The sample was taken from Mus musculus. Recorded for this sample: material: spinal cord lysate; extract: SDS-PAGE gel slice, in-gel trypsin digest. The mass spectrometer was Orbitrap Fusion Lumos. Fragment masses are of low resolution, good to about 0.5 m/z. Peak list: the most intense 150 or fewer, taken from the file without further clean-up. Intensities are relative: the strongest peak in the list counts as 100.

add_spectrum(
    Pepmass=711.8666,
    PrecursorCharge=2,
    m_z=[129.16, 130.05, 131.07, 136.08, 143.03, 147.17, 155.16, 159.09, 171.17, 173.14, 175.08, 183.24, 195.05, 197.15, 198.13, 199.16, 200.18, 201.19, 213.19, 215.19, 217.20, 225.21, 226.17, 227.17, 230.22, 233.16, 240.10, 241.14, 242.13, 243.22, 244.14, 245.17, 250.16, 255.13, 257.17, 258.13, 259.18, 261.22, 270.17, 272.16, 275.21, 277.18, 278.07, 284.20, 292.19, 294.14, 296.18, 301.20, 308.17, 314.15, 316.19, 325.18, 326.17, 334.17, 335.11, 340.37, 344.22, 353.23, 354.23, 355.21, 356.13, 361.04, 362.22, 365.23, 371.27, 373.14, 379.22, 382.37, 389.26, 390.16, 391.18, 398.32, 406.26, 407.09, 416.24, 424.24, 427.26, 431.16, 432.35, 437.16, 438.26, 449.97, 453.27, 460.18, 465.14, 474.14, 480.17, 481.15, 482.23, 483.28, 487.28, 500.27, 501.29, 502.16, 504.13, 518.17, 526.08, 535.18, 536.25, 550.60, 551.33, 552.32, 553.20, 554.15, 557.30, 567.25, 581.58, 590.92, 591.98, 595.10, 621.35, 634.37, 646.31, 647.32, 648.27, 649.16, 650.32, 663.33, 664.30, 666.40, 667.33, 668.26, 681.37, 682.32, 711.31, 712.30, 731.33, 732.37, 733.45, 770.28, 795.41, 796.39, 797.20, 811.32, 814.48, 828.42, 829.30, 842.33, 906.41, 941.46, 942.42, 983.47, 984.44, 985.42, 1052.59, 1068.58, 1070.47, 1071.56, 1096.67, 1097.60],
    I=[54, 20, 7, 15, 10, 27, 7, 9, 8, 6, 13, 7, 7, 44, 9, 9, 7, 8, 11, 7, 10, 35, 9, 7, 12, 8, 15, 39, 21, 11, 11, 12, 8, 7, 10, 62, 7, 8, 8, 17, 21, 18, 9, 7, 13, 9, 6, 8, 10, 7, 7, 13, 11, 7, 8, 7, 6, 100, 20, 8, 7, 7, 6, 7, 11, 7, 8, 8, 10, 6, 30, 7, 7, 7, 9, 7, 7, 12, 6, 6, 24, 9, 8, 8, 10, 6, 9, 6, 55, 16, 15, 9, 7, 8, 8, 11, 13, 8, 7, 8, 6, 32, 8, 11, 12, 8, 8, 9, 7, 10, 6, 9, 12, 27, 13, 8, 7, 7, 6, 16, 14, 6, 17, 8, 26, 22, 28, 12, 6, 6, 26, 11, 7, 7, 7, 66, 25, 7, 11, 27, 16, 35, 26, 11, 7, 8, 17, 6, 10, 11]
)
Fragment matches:
m/z 147.17: y1
m/z 275.21: y2
m/z 438.26: y3
m/z 552.32: y4
m/z 681.37: y5
m/z 828.42: y6
m/z 941.46: y7
m/z 1070.47: y8
m/z 225.21: b2
m/z 353.23: b3
m/z 482.23: b4
m/z 129.16: y1-H2O
m/z 257.17: y2-H2O
m/z 663.33: y5-H2O
m/z 1052.59: y8-H2O
m/z 335.11: b3-H2O
m/z 465.14: b4-NH3
m/z 197.15: a2
m/z 325.18: a3
m/z 136.08: imm. Y
m/z 354.23: b3 13C
m/z 483.28: b4 13C
m/z 553.20: y4 13C
m/z 682.32: y5 13C
m/z 829.30: y6 13C
m/z 942.42: y7 13C
m/z 1071.56: y8 13C
Suggested sequence: (-17.03)-QLQEIFENYKK - secure, 99%
PTMs: ammonia loss on the N-terminus
Chemical formula: C66H99N15O20
Precursor mass error: -0.3 ppm
Backbone bonds with an ion: 9 of 10
From protein: Nucleoprotein TPR (Tpr, F6ZDS4)
Location: 748-758
Organism: Mus musculus
Order not fixed by the main ion series: Q1-L2